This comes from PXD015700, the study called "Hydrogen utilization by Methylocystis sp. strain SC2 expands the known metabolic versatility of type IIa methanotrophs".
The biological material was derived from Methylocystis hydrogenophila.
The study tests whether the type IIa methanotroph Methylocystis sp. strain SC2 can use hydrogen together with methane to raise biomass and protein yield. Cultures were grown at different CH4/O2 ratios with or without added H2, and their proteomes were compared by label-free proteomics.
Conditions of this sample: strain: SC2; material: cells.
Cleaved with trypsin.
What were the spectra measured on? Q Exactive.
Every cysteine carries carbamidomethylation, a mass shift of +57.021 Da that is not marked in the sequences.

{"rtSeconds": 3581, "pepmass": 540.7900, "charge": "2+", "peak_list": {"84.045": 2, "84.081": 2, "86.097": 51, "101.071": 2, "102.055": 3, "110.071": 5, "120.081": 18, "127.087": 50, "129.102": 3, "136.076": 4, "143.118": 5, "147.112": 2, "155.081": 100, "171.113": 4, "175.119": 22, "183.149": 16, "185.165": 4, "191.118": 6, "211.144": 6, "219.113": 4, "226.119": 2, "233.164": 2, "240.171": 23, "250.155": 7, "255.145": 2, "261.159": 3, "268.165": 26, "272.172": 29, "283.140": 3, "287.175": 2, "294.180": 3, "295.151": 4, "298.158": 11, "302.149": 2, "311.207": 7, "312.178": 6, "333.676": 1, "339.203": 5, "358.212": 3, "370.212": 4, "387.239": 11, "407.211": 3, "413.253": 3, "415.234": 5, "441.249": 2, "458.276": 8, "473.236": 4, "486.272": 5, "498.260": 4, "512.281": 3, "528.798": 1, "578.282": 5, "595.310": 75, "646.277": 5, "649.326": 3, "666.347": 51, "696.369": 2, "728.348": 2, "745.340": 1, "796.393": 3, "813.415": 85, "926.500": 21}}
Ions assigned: 86.097 = immonium L/I; 110.071 = immonium H; 120.081 = immonium F; 127.087 = a2; 155.081 = b2; 175.119 = y1; 183.149 = int. PI-CO; 191.118 = int. FA-CO; 211.144 = int. PI; 219.113 = int. FA; 233.164 = int. IF-CO; 240.171 = a3; 250.155 = b3-H2O; 261.159 = int. IF; 268.165 = b3; 295.151 = y2-NH3; 298.158 = y4 2+; 312.178 = y2; 333.676 = y5 2+; 358.212 = int. PIF; 387.239 = a4; 407.211 = y6 2+; 415.234 = b4; 458.276 = a5; 486.272 = b5; 498.260 = y3; 512.281 = y8 2+; 578.282 = y4-NH3; 595.310 = y4; 649.326 = y5-NH3; 666.347 = y5; 796.393 = y6-NH3; 813.415 = y6; 926.500 = y7
Shortlist:
#1 GPIFAPWHR 99%
Mods: none | Monoisotopic mass: 1079.5665 Da | Cleavages seen: 8 of 8 | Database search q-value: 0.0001 | Neutral mass: 1079.565 Da | Stretches of unproven order: none